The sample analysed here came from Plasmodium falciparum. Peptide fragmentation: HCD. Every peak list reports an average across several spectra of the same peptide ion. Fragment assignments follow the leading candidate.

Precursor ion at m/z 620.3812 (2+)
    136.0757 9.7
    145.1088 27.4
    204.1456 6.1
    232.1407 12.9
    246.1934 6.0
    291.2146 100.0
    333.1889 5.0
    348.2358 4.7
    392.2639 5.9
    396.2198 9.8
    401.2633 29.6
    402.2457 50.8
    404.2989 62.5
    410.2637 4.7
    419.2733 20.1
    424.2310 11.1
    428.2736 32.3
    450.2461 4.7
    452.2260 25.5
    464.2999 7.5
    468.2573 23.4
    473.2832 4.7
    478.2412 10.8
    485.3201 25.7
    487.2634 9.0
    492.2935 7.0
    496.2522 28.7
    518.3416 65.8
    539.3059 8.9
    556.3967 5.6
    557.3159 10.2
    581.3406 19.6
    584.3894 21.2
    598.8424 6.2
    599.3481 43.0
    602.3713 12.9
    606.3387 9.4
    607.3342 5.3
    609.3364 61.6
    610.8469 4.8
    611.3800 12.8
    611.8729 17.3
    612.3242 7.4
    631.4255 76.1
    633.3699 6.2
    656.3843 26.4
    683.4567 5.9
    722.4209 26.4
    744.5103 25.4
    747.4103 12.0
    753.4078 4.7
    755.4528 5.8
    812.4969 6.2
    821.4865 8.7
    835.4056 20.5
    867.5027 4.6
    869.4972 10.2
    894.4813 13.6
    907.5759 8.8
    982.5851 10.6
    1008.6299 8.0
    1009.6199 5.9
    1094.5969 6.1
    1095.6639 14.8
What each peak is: {"291.2146": "y1 +K[iTRAQ4plex]", "419.2733": "y2 +Q", "518.3416": "y3 +V", "631.4255": "y4 +L", "744.5103": "y5 +L", "907.5759": "y6 +Y", "1008.6299": "y7 +T", "232.1407": "b1 +[iTRAQ4plex]-S", "333.1889": "b2 +T", "496.2522": "b3 +Y", "609.3364": "b4 +L", "722.4209": "b5 +L", "821.4865": "b6 +V", "401.2633": "y2-H2O", "402.2457": "y2-NH3", "478.2412": "b3-H2O", "204.1456": "a1", "468.2573": "a3", "581.3406": "a4", "611.3800": "parent-H2O^2", "611.8729": "parent-NH3^2", "136.0757": "Y immonium", "145.1088": "intact tag", "1009.6199": "y7 13C"}
Proposed peptide: [iTRAQ4plex]-STYLLVQK[iTRAQ4plex] [firm]
Molecular formula: C52[13C]6H98N12[15N]2O15; Calculated monoisotopic mass: 1238.7478 Da; Cleavages seen: 7 of 7; Order not shown by the fragments: none